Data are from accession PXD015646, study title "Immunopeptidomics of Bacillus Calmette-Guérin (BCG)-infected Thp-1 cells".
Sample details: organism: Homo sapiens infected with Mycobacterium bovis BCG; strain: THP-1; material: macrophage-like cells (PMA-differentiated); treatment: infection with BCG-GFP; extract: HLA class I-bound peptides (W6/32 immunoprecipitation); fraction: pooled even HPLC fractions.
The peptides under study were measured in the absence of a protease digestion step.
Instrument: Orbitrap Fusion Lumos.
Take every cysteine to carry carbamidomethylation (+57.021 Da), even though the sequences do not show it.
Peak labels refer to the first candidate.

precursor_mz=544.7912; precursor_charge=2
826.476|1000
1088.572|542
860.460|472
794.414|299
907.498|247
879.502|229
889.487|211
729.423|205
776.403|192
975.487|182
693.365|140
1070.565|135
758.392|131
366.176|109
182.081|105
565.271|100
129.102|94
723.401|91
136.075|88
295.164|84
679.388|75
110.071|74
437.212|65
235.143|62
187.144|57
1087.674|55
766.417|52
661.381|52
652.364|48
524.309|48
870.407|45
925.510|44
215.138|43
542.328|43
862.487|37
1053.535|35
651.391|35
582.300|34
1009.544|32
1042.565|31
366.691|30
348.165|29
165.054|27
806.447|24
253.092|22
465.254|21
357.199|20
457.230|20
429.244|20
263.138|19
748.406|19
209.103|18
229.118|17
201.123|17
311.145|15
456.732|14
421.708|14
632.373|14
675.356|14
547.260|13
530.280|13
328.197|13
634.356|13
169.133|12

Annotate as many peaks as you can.
182.08 [y(1)]; 295.16 [y(2)]; 524.31 [y(4)]; 652.36 [y(5)]; 723.40 [y(6)]; 860.46 [y(7)]; 975.49 [y(8)]; 229.12 [b(2)]; 366.18 [b(3)]; 437.21 [b(4)]; 565.27 [b(5)]; 693.37 [b(6)]; 794.41 [b(7)]; 907.50 [b(8)]; 634.36 [y(5)-18]; 348.17 [b(3)-18]; 547.26 [b(5)-18]; 675.36 [b(6)-18]; 776.40 [b(7)-18]; 889.49 [b(8)-18]; 201.12 [a(2)]; 766.42 [a(7)]; 879.50 [a(8)]; 1088.57 [p]; 187.14 [internal-TL-28]; 209.10 [internal-HA]; 215.14 [internal-TL]; 253.09 [internal-DH]; 328.20 [internal-AQK]; 429.24 [internal-AQKT]; 465.25 [internal-HAQK]; 110.07 [H immonium]; 136.08 [Y immonium]

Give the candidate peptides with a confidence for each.
LDHAQKTLY 99%

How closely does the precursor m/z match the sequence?
Taking 544.7904 as the calculated m/z, the error equals +1.5 ppm.

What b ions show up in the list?
b2, b3, b4, b5, b6, b7 and b8.

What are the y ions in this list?
y1, y2, y4, y5, y6, y7 and y8.